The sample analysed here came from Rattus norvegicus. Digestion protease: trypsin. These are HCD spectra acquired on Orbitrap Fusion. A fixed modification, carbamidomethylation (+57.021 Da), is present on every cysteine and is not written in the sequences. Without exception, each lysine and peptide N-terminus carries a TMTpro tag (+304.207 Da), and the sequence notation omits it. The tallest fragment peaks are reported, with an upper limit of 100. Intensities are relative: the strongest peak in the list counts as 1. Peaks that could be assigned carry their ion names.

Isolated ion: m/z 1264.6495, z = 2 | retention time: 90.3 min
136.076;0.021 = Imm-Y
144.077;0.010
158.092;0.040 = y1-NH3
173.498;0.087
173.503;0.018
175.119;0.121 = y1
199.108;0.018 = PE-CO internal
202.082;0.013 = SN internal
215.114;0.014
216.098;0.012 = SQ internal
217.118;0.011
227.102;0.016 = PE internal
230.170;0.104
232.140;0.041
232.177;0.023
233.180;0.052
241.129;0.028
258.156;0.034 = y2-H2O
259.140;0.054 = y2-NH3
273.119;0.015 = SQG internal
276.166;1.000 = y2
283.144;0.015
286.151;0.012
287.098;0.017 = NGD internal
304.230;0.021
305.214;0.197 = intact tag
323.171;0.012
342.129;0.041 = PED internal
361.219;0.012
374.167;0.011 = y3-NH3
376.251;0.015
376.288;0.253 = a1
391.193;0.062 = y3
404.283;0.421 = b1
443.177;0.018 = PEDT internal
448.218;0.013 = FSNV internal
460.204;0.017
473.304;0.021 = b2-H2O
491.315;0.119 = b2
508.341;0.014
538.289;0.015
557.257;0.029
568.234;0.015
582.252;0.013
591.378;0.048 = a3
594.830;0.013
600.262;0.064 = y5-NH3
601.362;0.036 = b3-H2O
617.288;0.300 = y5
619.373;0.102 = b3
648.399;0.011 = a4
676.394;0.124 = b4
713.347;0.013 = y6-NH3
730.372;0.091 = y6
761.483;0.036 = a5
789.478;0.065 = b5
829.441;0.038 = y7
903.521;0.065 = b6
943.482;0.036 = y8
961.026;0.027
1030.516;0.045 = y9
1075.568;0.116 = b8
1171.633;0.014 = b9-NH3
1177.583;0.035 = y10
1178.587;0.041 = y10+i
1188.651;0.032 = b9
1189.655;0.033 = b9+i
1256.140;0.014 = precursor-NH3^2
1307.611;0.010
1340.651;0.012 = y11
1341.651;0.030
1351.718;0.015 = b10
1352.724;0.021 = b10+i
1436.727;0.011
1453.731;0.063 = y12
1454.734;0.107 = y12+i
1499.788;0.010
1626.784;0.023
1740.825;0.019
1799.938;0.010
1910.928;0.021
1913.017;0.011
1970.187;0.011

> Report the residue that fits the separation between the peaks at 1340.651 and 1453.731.
Gap of 113.080 observed, consistent with residue mass 113.084 for leucine or isoleucine (L/I).

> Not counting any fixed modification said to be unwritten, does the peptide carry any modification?
The answer is no.

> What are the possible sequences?
1. VSQGLNGDLYFSNVLPEDTR (prob. 0.99)

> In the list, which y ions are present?
y1, y2, y3, y5, y6, y7, y8, y9, y10, y11 and y12.

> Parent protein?
Neuronal cell adhesion molecule (Nrcam, P97686), residues 194 to 213 (shared; other genes: 4).

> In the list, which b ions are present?
b1, b2, b3, b4, b5, b6, b8, b9 and b10.

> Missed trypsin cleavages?
The peptide contains none.